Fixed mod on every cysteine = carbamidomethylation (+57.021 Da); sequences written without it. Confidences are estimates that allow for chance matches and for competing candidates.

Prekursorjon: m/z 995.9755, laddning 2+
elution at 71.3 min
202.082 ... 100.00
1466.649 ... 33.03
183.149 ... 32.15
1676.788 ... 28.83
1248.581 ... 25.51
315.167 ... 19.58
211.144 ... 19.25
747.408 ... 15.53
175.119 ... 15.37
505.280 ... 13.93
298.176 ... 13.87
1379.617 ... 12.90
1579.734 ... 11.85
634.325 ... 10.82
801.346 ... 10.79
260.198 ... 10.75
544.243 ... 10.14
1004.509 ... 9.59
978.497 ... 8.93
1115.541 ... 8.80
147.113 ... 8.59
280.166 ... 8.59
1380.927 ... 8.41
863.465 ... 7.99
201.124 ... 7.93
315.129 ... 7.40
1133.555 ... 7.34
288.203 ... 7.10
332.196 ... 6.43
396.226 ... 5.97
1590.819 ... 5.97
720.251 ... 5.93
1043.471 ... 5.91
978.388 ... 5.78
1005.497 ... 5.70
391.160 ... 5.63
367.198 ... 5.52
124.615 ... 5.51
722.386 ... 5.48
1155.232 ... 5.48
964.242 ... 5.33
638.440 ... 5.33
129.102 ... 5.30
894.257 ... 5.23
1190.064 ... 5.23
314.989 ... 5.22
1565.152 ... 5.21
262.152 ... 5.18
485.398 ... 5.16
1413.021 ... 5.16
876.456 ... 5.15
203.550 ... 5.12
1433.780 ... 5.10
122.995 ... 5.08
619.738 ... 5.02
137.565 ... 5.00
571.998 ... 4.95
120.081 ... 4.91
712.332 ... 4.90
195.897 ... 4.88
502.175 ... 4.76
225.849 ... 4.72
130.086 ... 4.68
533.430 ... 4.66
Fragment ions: 147.113 is y1; 260.198 is y2; 505.280 is y4; 634.325 is y5; 747.408 is y6; 876.456 is y7; 1004.509 is y8; 1133.555 is y9; 1248.581 is y10; 1379.617 is y11; 1466.649 is y12; 1579.734 is y13; 1676.788 is y14; 202.082 is b2; 315.167 is b3; 129.102 is y1-H2O; 130.086 is y1-NH3; 1115.541 is y9-H2O; 183.149 is int(LP-CO); 201.124 is int(LS); 211.144 is int(LP); 280.166 is int(PLS-H2O); 298.176 is int(PLS); 502.175 is int(DEQE); 544.243 is int(PLSMD)
ID: SNLPLSMDEQELENMLK, 50%; or SNLPISMDEQELENMLK, 50%
Observed mass: 1989.936 Da

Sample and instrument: The sample was sourced from Homo sapiens. Sample details: clinical group: histologically normal; time: adult; material: CD4+ T cells; extract: basic reversed-phase peptide fractionation; method: basic reversed-phase fractionation, LTQ Orbitrap Elite; fraction: 09. For these spectra the fragmentation method was HCD.